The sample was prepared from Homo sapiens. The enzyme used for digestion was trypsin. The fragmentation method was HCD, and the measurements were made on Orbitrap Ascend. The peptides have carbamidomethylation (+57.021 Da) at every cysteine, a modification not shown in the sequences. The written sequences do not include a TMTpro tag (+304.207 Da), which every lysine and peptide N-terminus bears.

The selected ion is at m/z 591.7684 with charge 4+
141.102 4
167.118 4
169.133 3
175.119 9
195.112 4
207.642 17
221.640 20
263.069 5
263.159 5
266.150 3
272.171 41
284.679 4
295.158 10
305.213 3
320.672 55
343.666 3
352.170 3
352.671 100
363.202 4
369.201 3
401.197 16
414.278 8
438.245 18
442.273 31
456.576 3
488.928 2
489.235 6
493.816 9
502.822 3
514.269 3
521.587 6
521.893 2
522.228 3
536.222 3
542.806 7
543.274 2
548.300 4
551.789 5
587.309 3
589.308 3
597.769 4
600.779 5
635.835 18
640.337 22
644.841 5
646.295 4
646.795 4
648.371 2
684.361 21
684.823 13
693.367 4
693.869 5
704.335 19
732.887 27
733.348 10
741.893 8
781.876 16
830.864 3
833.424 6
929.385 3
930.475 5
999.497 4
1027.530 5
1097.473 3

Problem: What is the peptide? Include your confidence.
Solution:
1. HM(+15.99)DPPPAPVQDRS(+79.97)PS(+79.97)PR: near certain

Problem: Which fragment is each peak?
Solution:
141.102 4 ?
167.118 4 PP-CO internal
169.133 3 ?
175.119 9 y1
195.112 4 PP internal
207.642 17 ?
221.640 20 b1^2+
263.069 5 M(+15.99)D internal
263.159 5 ?
266.150 3 PPA internal
272.171 41 y2
284.679 4 ?
295.158 10 b2^2+
305.213 3 intact tag
320.672 55 ?
343.666 3 b3-H2O^2+
352.170 3 ?
352.671 100 b3^2+
363.202 4 PPPA internal
369.201 3 ?
401.197 16 b4^2+
414.278 8 a1
438.245 18 y4-H3PO4
442.273 31 b1
456.576 3 ?
488.928 2 ?
489.235 6 ?
493.816 9 ?
502.822 3 ?
514.269 3 ?
521.587 6 ?
521.893 2 y13^3+
522.228 3 y13^3+ 13C
536.222 3 y4
542.806 7 ?
543.274 2 ?
548.300 4 ?
551.789 5 ?
587.309 3 ?
589.308 3 b2
597.769 4 ?
600.779 5 y10-H3PO4^2+
635.835 18 ?
640.337 22 b3-CH4SO
644.841 5 ?
646.295 4 ?
646.795 4 ?
648.371 2 ?
684.361 21 ?
684.823 13 y12-H3PO4^2+
693.367 4 ?
693.869 5 ?
704.335 19 b3
732.887 27 ?
733.348 10 y13-H3PO4^2+
741.893 8 ?
781.876 16 y14-H3PO4^2+
830.864 3 y14^2+
833.424 6 ?
929.385 3 ?
930.475 5 ?
999.497 4 ?
1027.530 5 ?
1097.473 3 ?